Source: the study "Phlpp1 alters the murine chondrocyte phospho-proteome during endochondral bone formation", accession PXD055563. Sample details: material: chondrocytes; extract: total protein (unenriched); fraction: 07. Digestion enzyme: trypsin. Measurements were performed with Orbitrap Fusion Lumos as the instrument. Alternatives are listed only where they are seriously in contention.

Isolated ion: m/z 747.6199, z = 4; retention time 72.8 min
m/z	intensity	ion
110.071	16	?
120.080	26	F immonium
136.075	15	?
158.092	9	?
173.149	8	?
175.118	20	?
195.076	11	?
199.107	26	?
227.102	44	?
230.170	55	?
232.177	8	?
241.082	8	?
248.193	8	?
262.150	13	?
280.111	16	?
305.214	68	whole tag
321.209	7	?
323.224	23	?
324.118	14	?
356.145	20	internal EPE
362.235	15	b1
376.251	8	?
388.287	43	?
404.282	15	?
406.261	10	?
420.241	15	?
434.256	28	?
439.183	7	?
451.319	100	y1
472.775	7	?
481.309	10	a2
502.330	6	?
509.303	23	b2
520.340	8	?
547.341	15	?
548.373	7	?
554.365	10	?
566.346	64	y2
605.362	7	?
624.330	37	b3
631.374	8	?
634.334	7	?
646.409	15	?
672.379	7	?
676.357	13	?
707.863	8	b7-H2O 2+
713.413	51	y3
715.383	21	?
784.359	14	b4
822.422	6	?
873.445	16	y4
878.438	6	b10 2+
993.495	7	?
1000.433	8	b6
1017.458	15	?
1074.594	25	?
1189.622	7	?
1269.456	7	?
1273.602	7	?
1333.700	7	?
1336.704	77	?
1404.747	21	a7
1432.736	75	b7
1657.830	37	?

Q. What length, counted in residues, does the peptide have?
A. It contains 17 residues.

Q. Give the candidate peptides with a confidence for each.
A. (tmtpro)-GFN(deam)C(cam)ESK(tmtpro)PEPEETC(cam)FDK(tmtpro)
Assignment confidence: confident

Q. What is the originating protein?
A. Fibronectin (Fn1, P11276), residues 85 to 101.

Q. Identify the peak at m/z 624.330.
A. For m/z 624.330, the assignment is b3: the first 3 residues (GFN), charge 1+.